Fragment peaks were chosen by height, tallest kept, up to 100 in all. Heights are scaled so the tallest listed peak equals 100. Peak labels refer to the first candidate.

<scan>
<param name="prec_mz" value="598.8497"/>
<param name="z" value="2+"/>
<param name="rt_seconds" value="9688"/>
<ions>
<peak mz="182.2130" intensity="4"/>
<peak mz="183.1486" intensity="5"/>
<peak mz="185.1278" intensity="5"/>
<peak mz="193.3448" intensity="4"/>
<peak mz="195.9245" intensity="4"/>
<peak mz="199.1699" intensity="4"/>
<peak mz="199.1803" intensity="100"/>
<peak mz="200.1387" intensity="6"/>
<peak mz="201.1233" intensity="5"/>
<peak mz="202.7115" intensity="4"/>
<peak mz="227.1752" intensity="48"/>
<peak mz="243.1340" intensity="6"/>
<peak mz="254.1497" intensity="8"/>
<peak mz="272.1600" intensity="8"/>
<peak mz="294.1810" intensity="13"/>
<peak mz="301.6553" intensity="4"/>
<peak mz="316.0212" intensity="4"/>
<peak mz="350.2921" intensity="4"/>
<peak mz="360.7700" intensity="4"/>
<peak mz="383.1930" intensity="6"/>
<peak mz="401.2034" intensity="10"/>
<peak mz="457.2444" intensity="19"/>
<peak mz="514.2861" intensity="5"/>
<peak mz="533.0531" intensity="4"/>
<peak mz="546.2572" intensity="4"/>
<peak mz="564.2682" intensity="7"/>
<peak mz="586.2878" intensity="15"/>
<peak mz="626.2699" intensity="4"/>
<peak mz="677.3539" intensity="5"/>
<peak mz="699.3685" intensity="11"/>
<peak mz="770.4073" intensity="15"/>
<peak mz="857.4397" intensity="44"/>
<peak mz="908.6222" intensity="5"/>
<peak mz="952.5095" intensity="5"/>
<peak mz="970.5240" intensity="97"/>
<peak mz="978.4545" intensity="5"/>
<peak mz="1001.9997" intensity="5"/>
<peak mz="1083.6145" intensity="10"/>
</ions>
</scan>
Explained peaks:
  185.1278 int AL
  199.1803 a2
  201.1233 int LS
  227.1752 b2
  243.1340 int LE
  254.1497 int LSA-H2O
  272.1600 int LSA
  294.1810 y2
  401.2034 int SALE
  457.2444 y3
  586.2878 y4
  699.3685 y5
  770.4073 y6
  857.4397 y7
  952.5095 y8-H2O
  970.5240 y8
  1083.6145 y9
Candidate peptides: {"IILSALEYFK": "99%"}
Mods: none
Elemental formula: C59H93N11O15
Error: -0.3 ppm
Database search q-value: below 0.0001
Source protein: 30S ribosomal protein S1 (rpsA, Q8KFN4)
Protein's organism: Chlorobaculum tepidum
Order not fixed by the main ion series: F9-K10

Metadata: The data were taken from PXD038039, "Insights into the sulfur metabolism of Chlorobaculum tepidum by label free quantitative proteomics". Sample source (organism): Chlorobaculum tepidum TLS. Peptides were produced with trypsin as the protease. Precursors were fragmented using HCD.